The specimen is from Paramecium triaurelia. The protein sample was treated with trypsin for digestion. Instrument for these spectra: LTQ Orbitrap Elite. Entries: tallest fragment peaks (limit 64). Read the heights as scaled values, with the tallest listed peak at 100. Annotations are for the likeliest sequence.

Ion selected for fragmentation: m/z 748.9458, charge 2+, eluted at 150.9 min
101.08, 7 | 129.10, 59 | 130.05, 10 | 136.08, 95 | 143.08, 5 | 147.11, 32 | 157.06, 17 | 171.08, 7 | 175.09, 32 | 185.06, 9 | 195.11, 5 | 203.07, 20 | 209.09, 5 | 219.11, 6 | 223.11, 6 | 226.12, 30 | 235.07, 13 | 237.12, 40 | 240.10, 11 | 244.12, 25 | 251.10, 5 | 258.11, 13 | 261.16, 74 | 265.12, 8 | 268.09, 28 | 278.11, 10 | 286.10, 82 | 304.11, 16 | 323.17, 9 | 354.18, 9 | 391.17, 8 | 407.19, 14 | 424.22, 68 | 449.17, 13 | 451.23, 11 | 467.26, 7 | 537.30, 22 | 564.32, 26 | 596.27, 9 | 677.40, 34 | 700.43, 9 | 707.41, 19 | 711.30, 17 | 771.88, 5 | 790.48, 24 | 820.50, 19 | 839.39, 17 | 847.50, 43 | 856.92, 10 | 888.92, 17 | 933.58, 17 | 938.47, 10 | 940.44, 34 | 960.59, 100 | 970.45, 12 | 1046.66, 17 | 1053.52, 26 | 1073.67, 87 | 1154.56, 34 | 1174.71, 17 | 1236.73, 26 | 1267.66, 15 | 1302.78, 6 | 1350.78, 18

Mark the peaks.
y1-18 = 129.10; immonium Y = 136.08; b2 = 195.11; int(PQ) = 226.12; y2 = 261.16; int(YN) = 278.11; b3 = 323.17; int(PQQ) = 354.18; y3-17 = 407.19; y3 = 424.22; b4 = 451.23; int(PQQL) = 467.26; y4 = 537.30; b5 = 564.32; b6 = 677.40; y12^2 = 700.43; y6 = 707.41; b7 = 790.48; y7 = 820.50; b8 = 847.50; y8 = 933.58; b9 = 960.59; y9 = 1046.66; b10 = 1073.67; y10 = 1174.71; b11 = 1236.73; y11 = 1302.78; b12 = 1350.78

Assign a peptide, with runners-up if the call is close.
- PPQQLILGIIYNK [0.99]

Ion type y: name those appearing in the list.
y2, y3, y4, y6, y7, y8, y9, y10, y11 and y12.

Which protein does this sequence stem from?
Uncharacterized protein (POCTA_138.1.T0710179, A0A8S1VPL6, Paramecium octaurelia), residues 386 to 398 (other genes whose proteins hold it: 3).

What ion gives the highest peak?
The ion b9 gives the peak at m/z 960.59; it corresponds to the first 9 residues (PPQQLILGI), charge 1+.